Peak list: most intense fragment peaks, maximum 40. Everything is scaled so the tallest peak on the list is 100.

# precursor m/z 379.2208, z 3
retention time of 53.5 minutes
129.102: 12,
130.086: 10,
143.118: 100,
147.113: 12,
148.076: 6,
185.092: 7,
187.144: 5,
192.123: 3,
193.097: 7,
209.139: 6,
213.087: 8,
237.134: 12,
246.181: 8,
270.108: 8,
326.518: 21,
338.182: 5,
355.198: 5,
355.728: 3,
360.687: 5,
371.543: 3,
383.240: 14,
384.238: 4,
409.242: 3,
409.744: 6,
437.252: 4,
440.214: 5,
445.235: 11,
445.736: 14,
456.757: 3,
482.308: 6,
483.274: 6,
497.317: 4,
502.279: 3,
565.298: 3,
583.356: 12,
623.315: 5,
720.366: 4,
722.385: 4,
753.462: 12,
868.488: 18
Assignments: 147.11 = y1, 246.18 = y2, 383.24 = y3, 192.12 = y3(2+), 482.31 = y4, 583.36 = y5, 753.46 = y7, 868.49 = y8, 483.27 = y9(2+), 440.21 = b4, 445.74 = b8(2+), 129.10 = y1-18, 130.09 = y1-17, 143.12 = a1, 355.20 = a3, 185.09 = internal PD-28, 209.14 = internal VH-28, 213.09 = internal PD, 237.13 = internal VH, 270.11 = internal PDG, 338.18 = internal TVH, 437.25 = internal TVHV
Suggested sequence: [Carbamidomethyl]-IPDGLTVHVK [very likely]
Formula: C51H86N14O15; Intensity explained: 74%; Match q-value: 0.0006; Source protein: Large ribosomal subunit protein uL6 (LOC113497792, A0A7E5VYY3); Residues: 12-21; Order not fixed by the main ion series: none

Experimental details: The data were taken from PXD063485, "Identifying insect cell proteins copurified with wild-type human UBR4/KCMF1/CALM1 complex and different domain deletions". organism=Trichoplusia ni. Complexes overexpressed in High Five cells, purified by HisTrap and size-exclusion chromatography; in-solution urea denaturation, DTT/IAA, digestion with trypsin, LysC or AspN (semi-specific N-terminal search); Orbitrap Exploris 480. The sample: strain: High Five cells; material: purified recombinant human UBR4/KCMF1/CALM1 complex with copurified insect proteins; extract: HisTrap affinity and size-exclusion purification. Protease: trypsin. The instrument was Orbitrap Exploris 480, and the fragmentation method was HCD.